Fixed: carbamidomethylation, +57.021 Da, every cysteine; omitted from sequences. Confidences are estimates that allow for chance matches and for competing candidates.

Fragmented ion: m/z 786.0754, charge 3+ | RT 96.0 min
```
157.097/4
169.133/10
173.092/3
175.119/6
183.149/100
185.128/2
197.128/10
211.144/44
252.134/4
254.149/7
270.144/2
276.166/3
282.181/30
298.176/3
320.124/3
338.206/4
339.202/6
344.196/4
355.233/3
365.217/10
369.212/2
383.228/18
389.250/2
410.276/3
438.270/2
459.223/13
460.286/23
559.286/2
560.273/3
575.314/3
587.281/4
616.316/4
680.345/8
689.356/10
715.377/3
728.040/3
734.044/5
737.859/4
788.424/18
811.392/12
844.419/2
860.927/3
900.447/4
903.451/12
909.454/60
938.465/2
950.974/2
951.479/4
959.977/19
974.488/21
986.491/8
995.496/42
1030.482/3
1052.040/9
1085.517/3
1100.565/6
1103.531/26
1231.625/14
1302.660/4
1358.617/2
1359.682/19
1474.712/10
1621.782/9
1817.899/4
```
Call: GVPIATPVFDGAKEADVNDALTR (almost certain, 99%)
Modifications: none; Chemical formula: C103H166N28O35; Explained intensity: 94%; Protein's organism: Ruegeria pomeroyi; Neutral mass: 2355.204 Da; Order taken from the database: G1-V2
Assignments: 175.119 = y1+ | 276.166 = y2+ | 389.250 = y3+ | 460.286 = y4+ | 575.314 = y5+ | 689.356 = y6+ | 788.424 = y7+ | 903.451 = y8+ | 974.488 = y9+ | 1103.531 = y10+ | 1231.625 = y11+ | 616.316 = y11++ | 1302.660 = y12+ | 1359.682 = y13+ | 680.345 = y13++ | 1474.712 = y14+ | 737.859 = y14++ | 1621.782 = y15+ | 811.392 = y15++ | 860.927 = y16++ | 1817.899 = y17+ | 909.454 = y17++ | 959.977 = y18++ | 995.496 = y19++ | 1052.040 = y20++ | 1100.565 = y21++ | 734.044 = y21+++ | 157.097 = b2+ | 254.149 = b3+ | 438.270 = b5+ | 1085.517 = y10-H2O+ | 900.447 = y17-H2O++ | 950.974 = y18-H2O++ | 986.491 = y19-H2O++ | 410.276 = a5+ | 169.133 = int VP-CO | 173.092 = int AT | 183.149 = int PI-CO | 185.128 = int IA | 197.128 = int VP | 211.144 = int PI | 252.134 = int ATP-H2O | 270.144 = int ATP | 282.181 = int PIA | 298.176 = int TPV | 320.124 = int FDG | 344.196 = int PVF | 369.212 = int ATPV | 383.228 = int PIAT | 459.223 = int PVFD | 587.281 = int PVFDGA | 951.479 = y18-H2O++ M+1

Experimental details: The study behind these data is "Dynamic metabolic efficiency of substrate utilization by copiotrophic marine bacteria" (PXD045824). The study covers Alteromonas macleodii and Ruegeria pomeroyi DSS-3. Sample conditions: strain: DSS-3; material: cells; medium: glucose + acetate. Protease used: trypsin. Instrument for these spectra: Orbitrap Fusion.